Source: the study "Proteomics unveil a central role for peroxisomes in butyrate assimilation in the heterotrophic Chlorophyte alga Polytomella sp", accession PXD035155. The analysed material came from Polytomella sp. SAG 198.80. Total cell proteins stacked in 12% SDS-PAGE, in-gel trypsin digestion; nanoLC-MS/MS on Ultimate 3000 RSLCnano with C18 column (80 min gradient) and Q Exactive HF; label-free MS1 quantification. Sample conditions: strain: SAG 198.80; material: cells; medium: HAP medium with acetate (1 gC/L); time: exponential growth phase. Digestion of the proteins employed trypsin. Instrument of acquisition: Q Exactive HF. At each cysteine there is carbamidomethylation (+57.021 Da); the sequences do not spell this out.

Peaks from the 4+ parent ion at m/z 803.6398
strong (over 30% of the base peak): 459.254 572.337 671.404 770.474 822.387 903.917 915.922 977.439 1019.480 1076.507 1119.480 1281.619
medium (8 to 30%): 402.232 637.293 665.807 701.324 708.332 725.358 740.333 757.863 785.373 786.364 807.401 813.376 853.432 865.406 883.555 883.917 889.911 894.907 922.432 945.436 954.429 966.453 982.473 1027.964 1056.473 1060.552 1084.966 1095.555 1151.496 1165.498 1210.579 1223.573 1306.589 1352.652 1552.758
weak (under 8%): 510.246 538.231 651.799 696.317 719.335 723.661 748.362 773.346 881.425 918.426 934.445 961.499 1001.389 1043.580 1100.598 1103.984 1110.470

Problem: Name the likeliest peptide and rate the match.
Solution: NSGAHAVVEGVGDHALEYM[Oxidation]TGGCIVVLGPTGK
Conf.: near certain

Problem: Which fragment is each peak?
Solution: y4 = 402.232; y5 = 459.254; b6 = 538.231; y6 = 572.337; b7 = 637.293; b14++ = 665.807; y7 = 671.404; b15++ = 701.324; b8-NH3 = 719.335; b22+++ = 723.661; b16++ = 757.863; y8 = 770.474; b17-H2O++ = 813.376; b17++ = 822.387; b9 = 865.406; y9 = 883.555; b18-H2O++ = 894.907; b18++ = 903.917; b27+++ = 918.426; b10 = 922.432; b19++ = 977.439; b20++ = 1027.964; y10 = 1043.580; b21++ = 1056.473; b22++ = 1084.966; y11 = 1100.598

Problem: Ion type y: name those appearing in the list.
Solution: y4, y5, y6, y7, y8, y9, y10 and y11.

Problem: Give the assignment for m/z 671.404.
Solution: The peak at m/z 671.404 belongs to y7, i.e. the last 7 residues (VLGPTGK), charge 1+.

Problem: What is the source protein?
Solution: Glutamine amidotransferase type-2 domain-containing protein (PPAR00522_LOCUS19650, A0A7S0VRE8, Polytomella parva), residues 1497 to 1528 (other genes whose proteins hold it: 2).